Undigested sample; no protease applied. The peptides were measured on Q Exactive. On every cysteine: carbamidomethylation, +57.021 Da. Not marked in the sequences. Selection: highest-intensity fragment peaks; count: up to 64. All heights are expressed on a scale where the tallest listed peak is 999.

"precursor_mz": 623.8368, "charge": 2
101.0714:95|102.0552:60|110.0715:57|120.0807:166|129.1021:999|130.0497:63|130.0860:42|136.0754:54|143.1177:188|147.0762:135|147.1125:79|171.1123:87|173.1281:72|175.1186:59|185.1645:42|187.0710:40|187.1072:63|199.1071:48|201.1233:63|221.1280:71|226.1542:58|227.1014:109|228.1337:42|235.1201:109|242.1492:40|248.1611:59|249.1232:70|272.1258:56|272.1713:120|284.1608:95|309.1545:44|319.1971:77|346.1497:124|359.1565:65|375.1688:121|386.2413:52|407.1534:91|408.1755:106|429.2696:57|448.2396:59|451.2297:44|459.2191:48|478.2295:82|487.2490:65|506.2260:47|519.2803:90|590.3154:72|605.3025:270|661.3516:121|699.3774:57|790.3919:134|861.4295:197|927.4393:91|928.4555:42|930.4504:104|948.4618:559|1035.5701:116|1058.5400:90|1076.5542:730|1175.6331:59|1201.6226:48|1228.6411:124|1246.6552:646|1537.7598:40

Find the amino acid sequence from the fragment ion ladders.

A precursor at m/z 623.8368 with charge 2+ means a neutral mass of 1245.659 Da.

y ions read from the C-terminal end; the starting point is water plus a proton (19.018):
y1 147.1125: +128.0947 = K
y2 248.1611: +101.0486 = T
y3 319.1971: +71.0360 = A
y4 448.2396: +129.0425 = E
y5 519.2803: +71.0407 = A
y6 590.3154: +71.0351 = A
y7 661.3516: +71.0362 = A
y8 790.3919: +129.0403 = E
y9 861.4295: +71.0376 = A
y10 948.4618: +87.0323 = S
y11 1076.5542: +128.0924 = K
y12 1175.6331: +99.0789 = V
Last y ion to MH+: 71.03 = A

The b series goes from the N-terminus, and its starting value is a proton (1.007):
b2 171.1123: +170.1050 = a gap that could be A + V, or G + L/I
b4 386.2413: +215.1290 = a gap that could be K + S

The match is AVKSAEAAAEATK (calculated mass 1245.656 Da).

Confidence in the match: 0.99
Identified fragments:
- y1+, 147.1125
- y2+, 248.1611
- y3+, 319.1971
- y4+, 448.2396
- y5+, 519.2803
- y6+, 590.3154
- y7+, 661.3516
- y8+, 790.3919
- y9+, 861.4295
- y10+, 948.4618
- y11+, 1076.5542
- y12+, 1175.6331
- b2+, 171.1123
- b4+, 386.2413
- y1-H2O+, 129.1021
- y1-NH3+, 130.0860
- y10-H2O+, 930.4504
- y11-H2O+, 1058.5400
- a2+, 143.1177
- precursor+, 1246.6552
- internal AEA, 272.1258
- internal SAEA, 359.1565
- imm. E, 102.0552